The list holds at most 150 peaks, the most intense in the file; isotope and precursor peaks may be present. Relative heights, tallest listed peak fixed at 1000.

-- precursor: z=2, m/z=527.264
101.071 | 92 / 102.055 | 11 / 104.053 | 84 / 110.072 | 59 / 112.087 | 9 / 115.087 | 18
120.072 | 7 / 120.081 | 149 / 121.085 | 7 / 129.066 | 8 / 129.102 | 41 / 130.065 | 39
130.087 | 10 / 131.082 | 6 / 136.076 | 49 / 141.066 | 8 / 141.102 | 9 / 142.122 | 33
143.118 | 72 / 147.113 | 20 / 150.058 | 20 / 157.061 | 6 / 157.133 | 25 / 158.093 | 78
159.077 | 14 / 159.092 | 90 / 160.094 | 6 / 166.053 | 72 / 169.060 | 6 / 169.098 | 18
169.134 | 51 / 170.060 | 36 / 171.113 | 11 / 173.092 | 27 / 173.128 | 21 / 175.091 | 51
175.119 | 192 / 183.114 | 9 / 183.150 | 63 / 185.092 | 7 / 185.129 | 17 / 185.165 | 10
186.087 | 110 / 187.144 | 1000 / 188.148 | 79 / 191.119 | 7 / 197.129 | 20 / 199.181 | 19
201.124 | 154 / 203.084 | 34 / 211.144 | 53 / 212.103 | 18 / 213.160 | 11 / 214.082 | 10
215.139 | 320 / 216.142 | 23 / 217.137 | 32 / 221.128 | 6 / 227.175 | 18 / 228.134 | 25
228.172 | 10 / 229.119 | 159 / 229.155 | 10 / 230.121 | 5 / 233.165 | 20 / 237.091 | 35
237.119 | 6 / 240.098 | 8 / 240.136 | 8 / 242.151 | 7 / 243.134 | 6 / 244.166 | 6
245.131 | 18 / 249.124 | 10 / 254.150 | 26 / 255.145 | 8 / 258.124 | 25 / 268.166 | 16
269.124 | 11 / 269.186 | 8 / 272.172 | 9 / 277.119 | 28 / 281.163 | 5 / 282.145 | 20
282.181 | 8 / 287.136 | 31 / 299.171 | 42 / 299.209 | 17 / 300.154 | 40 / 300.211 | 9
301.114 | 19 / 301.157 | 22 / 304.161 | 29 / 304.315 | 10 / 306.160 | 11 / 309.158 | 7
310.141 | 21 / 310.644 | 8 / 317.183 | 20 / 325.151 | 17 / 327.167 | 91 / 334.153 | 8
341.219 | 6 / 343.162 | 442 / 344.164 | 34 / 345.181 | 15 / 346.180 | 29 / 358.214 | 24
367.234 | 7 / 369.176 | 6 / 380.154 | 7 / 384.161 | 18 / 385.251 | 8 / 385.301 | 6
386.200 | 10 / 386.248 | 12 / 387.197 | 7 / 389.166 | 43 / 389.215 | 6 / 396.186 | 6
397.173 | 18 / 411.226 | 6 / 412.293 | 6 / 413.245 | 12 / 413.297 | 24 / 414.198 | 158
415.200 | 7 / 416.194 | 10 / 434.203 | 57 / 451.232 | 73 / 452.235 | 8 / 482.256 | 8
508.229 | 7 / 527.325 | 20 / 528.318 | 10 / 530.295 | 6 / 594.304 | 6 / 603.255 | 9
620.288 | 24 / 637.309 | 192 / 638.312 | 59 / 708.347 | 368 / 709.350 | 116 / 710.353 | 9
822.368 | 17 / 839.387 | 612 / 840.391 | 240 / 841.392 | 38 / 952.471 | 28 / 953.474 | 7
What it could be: {"TLMAWFER": 0.99}
Modified residues: none; Molecular formula: C49H72N12O12S; Monoisotopic mass: 1052.5113 Da; Backbone bonds with an ion: 7 of 7; Precursor neutral mass: 1052.513 Da; Residues the ladder does not order: none
Interpreted peaks: y1 = 175.119 | y2 = 304.161 | y3 = 451.232 | y4 = 637.309 | y5 = 708.347 | y6 = 839.387 | y7 = 952.471 | b2 = 215.139 | b3 = 346.180 | y1-NH3 = 158.093 | y2-NH3 = 287.136 | y3-NH3 = 434.203 | y4-NH3 = 620.288 | y6-NH3 = 822.368 | b2-H2O = 197.129 | a2 = 187.144 | int(MA-CO) = 175.091 | int(MA) = 203.084 | int(LM-CO) = 217.137 | int(LM) = 245.131 | int(FE-CO) = 249.124 | int(AW) = 258.124 | int(FE) = 277.119 | int(WF-CO) = 306.160 | int(WF) = 334.153 | int(MAW) = 389.166 | imm(E) = 102.055 | imm(M) = 104.053 | imm(R-NH3) = 112.087 | imm(F) = 120.081 | imm(W) = 159.092 | imm(F) iso1 = 121.085 | imm(W) iso1 = 160.094 | a2 iso1 = 188.148 | b2 iso1 = 216.142 | y3 iso1 = 452.235 | y4 iso1 = 638.312 | y5 iso1 = 709.350 | y5 iso2 = 710.353 | y6 iso1 = 840.391 | y6 iso2 = 841.392 | y7 iso1 = 953.474

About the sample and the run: Proteolytic enzyme: trypsin. What were the spectra measured on? Q Exactive.